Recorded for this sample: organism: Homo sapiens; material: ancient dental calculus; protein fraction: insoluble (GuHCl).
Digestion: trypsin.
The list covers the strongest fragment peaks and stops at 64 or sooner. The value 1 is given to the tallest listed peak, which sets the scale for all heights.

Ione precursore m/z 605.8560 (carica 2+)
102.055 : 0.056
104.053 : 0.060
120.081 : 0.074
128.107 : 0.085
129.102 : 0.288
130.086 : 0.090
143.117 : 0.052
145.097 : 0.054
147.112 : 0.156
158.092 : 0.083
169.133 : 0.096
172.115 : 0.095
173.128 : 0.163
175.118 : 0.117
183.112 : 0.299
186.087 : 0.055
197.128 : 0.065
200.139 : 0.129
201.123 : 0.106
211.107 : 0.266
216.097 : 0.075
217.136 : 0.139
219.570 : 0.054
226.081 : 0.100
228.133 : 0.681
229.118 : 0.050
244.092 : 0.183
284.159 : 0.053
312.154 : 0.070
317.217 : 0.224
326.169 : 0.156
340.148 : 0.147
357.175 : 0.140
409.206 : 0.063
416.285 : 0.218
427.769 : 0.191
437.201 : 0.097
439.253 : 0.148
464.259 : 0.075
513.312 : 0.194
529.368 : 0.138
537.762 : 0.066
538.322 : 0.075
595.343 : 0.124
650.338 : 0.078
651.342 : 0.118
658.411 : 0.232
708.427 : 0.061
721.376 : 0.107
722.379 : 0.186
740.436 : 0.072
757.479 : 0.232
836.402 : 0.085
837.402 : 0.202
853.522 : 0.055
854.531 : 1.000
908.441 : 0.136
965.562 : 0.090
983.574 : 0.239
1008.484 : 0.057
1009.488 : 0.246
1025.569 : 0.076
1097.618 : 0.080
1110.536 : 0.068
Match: LNEPVEIVGIK (very strong, 99%)
Modified residues: none
Theoretical neutral mass: 1209.6969 Da
Matched intensity: 63%
Backbone bonds with an ion: 9 of 10
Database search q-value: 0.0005
Measured neutral mass: 1209.697 Da
Ion assignments: y(1) (147.112) | y(3) (317.217) | y(4) (416.285) | y(5) (529.368) | y(6) (658.411) | y(7) (757.479) | y(8) (854.531) | y(8)^2 (427.769) | y(9) (983.574) | y(10) (1097.618) | b(2) (228.133) | b(3) (357.175) | y(1)-H2O (129.102) | y(1)-NH3 (130.086) | y(9)-H2O (965.562) | b(2)-NH3 (211.107) | b(3)-NH3 (340.148) | b(4)-NH3 (437.201) | a(2) (200.139) | internal PV-CO (169.133) | internal PV (197.128) | internal VE-CO (201.123) | internal NE-CO (216.097) | internal NE-H2O (226.081) | internal VE (229.118) | internal NE (244.092) | internal EPV (326.169) | internal PVEI (439.253) | internal PVEIV (538.322) | internal PVEIVG (595.343) | imm(E) (102.055)